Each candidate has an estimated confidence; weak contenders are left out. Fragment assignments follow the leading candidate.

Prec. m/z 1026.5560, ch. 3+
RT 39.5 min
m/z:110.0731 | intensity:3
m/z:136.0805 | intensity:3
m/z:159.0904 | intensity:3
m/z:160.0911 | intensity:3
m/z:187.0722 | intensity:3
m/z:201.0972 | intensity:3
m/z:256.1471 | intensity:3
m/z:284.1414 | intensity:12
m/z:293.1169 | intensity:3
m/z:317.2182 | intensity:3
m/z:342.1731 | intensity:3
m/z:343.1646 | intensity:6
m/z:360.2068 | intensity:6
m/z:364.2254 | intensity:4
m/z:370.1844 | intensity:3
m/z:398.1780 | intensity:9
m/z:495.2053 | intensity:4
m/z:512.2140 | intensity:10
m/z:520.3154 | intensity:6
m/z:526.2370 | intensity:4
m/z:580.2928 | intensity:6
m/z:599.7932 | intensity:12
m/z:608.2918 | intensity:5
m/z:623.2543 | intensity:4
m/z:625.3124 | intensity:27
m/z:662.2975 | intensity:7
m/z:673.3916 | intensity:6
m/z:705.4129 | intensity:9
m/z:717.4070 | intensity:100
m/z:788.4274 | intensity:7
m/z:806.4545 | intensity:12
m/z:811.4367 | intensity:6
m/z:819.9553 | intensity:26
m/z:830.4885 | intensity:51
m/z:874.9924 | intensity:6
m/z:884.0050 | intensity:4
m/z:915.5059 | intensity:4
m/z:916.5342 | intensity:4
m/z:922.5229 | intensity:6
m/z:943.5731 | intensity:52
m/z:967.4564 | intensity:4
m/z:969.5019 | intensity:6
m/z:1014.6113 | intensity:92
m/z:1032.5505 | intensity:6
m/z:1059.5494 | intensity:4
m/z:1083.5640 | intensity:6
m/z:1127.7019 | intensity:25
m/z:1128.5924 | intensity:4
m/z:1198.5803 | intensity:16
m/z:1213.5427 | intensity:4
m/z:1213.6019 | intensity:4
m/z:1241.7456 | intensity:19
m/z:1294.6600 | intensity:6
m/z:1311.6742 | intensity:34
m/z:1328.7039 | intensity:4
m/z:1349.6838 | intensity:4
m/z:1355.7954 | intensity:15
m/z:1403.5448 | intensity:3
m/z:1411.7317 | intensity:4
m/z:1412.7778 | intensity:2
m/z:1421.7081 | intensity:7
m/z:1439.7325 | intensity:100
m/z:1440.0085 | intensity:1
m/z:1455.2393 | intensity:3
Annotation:
m/z 717.4070: y6
m/z 830.4885: y7
m/z 943.5731: y8
m/z 1014.6113: y9
m/z 1127.7019: y10
m/z 1241.7456: y11
m/z 1355.7954: y12
m/z 819.9553: y14(2+)
m/z 884.0050: y15(2+)
m/z 520.3154: b5
m/z 705.4129: b7
m/z 806.4545: b8
m/z 969.5019: b9
m/z 1083.5640: b10
m/z 1198.5803: b11
m/z 599.7932: b11(2+)
m/z 1311.6742: b12
m/z 1439.7325: b13
m/z 811.4367: y14-NH3(2+)
m/z 788.4274: b8-H2O
m/z 1294.6600: b12-NH3
m/z 1421.7081: b13-H2O
m/z 967.4564: b17-NH3(2+)
m/z 1411.7317: a13
m/z 256.1471: internal PW-CO
m/z 284.1414: internal PW
m/z 343.1646: internal NDI
m/z 625.3124: internal PWNNL
m/z 110.0731: imm H
m/z 159.0904: imm W
Candidates, best first: {"LIHGVNATYNDIQPWNNLALLPLFNAR": "90%"}
Chemical formula: C142H217N39O38
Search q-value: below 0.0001
Measured neutral mass: 3076.646 Da

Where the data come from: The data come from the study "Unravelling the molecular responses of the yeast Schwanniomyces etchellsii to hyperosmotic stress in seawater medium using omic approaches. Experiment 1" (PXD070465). Sample details: organism: Schwanniomyces etchellsii; strain: CECT 11406; material: yeast cells. Proteolytic enzyme: trypsin. Note that the instrument was TripleTOF 6600+.